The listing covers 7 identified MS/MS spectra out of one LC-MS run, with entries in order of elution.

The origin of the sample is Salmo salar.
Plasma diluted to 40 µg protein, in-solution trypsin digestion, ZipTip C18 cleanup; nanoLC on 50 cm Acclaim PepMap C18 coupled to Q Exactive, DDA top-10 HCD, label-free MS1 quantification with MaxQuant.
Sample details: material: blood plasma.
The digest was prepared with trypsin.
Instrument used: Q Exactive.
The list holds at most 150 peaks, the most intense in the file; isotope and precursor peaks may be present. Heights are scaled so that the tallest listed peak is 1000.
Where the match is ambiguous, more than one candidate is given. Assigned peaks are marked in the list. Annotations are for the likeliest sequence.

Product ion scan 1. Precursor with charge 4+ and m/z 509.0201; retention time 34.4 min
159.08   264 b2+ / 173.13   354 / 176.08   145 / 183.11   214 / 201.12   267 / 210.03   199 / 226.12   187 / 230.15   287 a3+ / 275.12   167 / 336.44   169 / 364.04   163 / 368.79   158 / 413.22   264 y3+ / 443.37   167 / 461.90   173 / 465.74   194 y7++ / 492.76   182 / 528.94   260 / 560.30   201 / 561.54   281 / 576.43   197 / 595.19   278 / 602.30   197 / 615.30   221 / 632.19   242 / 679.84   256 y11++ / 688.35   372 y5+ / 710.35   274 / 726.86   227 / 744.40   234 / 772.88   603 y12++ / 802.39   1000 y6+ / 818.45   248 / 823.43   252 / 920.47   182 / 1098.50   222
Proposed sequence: ASVTKWSINNKNQFHTR selected as M+2 (99%)
PTMs: none
Intensity explained: 35%
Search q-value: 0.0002
Neutral mass: 2032.051 Da (M+2 peak)

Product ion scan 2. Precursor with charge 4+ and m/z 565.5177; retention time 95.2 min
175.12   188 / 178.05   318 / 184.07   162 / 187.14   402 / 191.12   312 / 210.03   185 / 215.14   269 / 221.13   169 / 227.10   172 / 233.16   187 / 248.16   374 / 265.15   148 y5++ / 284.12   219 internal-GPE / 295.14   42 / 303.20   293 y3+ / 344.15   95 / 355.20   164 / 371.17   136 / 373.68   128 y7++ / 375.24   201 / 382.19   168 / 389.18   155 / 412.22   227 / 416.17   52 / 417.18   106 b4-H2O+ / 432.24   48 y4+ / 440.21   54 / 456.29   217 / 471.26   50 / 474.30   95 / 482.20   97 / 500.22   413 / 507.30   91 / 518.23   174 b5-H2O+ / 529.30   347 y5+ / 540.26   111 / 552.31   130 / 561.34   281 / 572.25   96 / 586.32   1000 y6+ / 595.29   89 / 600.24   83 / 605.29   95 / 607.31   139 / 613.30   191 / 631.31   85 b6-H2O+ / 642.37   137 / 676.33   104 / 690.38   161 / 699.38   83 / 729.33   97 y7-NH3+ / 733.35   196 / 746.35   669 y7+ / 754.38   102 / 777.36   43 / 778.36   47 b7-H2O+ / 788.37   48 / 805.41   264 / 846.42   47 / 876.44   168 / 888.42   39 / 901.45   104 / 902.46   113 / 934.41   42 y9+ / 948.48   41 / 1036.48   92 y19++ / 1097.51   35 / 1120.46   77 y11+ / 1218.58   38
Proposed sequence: EGTFTLFDKVDAGMC(cam)GPEGVK selected as M+1 (90%)
PTMs: carbamidomethylation on C15
Intensity explained: 31%
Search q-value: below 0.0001
Source protein: Hemopexin (hpxa, A0A1S3PQV6)
Neutral mass: 2258.042 Da (M+1 peak)

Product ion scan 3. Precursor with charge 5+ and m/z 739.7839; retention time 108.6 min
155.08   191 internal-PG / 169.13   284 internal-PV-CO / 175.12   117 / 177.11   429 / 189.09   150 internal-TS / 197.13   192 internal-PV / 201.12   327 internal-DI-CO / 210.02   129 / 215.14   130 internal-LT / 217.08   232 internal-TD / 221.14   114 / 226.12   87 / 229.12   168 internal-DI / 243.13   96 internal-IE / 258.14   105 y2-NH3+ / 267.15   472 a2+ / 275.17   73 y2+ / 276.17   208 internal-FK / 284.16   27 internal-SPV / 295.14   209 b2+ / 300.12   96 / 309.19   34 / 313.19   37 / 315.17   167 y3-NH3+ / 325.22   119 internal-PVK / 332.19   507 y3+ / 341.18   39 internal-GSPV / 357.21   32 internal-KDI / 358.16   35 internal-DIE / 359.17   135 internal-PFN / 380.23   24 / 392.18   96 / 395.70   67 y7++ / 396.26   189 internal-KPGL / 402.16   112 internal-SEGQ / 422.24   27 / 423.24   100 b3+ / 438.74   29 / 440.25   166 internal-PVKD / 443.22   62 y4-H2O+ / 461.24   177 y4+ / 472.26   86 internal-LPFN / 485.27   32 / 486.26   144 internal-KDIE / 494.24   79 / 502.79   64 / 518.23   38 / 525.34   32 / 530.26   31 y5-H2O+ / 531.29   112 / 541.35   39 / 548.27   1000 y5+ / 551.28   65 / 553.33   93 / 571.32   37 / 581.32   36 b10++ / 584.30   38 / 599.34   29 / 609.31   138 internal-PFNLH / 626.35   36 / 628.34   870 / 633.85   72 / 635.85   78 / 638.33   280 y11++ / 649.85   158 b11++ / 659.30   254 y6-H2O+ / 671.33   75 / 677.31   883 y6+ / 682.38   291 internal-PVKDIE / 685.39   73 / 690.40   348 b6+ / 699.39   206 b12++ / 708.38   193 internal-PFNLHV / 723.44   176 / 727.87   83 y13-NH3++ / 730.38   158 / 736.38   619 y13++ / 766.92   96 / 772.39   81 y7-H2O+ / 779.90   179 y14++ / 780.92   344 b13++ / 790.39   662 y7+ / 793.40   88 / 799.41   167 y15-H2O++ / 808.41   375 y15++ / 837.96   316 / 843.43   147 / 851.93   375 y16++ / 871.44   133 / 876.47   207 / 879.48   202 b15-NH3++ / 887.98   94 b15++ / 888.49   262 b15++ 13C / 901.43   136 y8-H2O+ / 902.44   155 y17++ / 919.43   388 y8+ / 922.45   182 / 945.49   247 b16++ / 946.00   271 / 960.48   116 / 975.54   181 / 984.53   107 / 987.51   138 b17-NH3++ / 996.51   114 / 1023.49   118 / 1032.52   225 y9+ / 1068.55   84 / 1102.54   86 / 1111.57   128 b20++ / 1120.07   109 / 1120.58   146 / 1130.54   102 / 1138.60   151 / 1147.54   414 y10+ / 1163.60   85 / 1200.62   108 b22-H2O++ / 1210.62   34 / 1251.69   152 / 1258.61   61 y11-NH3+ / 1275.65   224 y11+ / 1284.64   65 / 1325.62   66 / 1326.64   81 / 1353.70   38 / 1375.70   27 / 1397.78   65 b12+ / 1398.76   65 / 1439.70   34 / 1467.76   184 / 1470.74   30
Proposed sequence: FFKPGLPFNLHVYLTDTSGSPVKDIEIESEGQK selected as M+2 (99%)
PTMs: none
Intensity explained: 67%
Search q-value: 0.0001
Source protein: Complement C3 (LOC106569365, A0A1S3LZ12)
Neutral mass: 3693.883 Da (M+2 peak)

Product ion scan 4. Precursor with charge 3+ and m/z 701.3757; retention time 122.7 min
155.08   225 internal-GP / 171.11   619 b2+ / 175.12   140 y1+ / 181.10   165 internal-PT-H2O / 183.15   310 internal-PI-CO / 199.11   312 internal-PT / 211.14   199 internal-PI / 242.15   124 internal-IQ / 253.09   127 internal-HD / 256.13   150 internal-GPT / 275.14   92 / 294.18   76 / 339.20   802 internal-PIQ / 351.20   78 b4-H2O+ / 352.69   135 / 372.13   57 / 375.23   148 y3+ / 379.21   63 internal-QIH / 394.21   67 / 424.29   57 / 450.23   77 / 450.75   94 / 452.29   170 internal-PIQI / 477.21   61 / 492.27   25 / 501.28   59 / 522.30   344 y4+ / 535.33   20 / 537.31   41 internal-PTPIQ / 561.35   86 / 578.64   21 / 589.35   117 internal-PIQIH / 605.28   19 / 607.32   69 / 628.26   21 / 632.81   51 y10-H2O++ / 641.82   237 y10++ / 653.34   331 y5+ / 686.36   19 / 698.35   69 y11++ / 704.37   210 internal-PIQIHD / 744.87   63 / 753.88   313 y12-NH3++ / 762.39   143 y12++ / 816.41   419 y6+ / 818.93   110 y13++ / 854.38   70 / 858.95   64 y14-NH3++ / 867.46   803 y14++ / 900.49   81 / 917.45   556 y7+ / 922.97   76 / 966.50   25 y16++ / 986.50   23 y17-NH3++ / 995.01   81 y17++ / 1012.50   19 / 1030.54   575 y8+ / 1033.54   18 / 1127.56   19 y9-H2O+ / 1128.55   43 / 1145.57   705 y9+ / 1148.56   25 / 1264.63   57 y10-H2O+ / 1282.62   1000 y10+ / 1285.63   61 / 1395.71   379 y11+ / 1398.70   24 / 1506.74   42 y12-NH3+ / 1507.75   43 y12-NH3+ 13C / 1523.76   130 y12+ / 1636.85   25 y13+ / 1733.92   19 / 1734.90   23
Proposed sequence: LGPTPIQIHDLTYMFLSR (99%)
PTMs: none
Error: +1.1 ppm
Intensity explained: 87%
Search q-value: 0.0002
Neutral mass: 2101.105 Da
Specificity: one end was not made by the enzyme

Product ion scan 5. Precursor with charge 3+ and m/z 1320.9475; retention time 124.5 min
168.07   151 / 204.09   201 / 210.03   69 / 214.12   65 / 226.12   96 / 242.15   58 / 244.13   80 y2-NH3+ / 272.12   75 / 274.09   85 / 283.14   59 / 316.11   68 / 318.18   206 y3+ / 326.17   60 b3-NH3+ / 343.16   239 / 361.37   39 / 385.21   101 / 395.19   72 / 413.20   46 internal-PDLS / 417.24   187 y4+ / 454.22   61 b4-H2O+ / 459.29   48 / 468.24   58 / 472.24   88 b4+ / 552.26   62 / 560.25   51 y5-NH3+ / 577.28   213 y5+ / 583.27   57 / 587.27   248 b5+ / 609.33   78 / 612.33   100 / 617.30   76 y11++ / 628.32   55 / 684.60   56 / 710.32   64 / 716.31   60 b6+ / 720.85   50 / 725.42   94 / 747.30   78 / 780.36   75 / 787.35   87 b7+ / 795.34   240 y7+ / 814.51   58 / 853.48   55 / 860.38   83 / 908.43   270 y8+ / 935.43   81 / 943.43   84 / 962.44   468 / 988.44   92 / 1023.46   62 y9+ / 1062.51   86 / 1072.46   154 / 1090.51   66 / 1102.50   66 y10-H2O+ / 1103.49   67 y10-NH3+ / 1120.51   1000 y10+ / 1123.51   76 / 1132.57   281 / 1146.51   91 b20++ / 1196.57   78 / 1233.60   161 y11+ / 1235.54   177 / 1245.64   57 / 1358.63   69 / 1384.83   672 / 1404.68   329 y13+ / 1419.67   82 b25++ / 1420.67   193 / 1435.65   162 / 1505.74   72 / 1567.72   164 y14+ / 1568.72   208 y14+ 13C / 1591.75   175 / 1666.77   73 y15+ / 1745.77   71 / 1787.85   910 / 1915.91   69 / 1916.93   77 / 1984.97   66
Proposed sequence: VDKEDEAFQESNLMHSINGFVYGNLPDLSMC(cam)VGNK selected as M+3 (85%)
PTMs: carbamidomethylation on C31
Intensity explained: 39%
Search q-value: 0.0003
Source protein: ferroxidase (cp, A0A1S3KL83)
Neutral mass: 3959.821 Da (M+3 peak)

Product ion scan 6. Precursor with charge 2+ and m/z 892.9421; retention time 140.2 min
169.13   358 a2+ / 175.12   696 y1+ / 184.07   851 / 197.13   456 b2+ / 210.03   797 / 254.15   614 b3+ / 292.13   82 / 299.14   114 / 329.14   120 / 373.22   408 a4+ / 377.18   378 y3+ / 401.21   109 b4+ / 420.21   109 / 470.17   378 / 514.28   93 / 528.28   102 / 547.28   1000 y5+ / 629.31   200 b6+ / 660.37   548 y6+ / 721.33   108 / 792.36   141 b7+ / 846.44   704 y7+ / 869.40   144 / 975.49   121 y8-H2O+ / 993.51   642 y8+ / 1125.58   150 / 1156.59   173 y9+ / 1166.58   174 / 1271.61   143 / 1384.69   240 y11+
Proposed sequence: (+26)-IGGFNNYFWIGLSDR (90%)
PTMs: an acetaldehyde adduct on the N-terminus
Error: +0.8 ppm
Intensity explained: 67%
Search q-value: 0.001
Neutral mass: 1783.870 Da

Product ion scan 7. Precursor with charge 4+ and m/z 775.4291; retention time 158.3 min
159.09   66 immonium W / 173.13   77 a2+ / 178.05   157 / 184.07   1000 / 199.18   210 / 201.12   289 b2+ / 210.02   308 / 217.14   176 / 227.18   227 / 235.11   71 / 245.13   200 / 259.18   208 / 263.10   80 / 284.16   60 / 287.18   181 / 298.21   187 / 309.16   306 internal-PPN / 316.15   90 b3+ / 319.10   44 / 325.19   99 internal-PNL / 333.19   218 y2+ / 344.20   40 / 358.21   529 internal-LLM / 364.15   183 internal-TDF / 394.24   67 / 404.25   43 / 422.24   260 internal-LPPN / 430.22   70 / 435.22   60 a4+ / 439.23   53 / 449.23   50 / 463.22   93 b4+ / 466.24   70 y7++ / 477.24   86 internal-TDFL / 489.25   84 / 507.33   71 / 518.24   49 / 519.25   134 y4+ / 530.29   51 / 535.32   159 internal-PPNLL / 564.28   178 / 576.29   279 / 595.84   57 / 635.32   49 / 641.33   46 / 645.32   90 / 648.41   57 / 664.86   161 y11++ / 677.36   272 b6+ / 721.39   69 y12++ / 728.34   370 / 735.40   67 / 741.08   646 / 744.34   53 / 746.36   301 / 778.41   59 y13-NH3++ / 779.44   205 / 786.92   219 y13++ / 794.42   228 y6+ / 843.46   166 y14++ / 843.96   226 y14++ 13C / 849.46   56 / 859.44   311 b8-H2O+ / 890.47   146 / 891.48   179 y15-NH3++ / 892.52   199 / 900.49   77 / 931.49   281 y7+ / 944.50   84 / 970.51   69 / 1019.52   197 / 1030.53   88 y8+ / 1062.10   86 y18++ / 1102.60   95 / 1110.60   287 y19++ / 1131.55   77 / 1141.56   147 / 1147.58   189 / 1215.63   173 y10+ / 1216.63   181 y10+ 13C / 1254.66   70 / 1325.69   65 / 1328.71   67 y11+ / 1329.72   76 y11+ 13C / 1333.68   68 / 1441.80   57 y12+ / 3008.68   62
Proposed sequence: VTDFLTSLPPNLLLMLINAVHFKGEWK selected as M+2 (98%)
PTMs: none
Intensity explained: 43%
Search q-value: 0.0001
Neutral mass: 3097.687 Da (M+2 peak)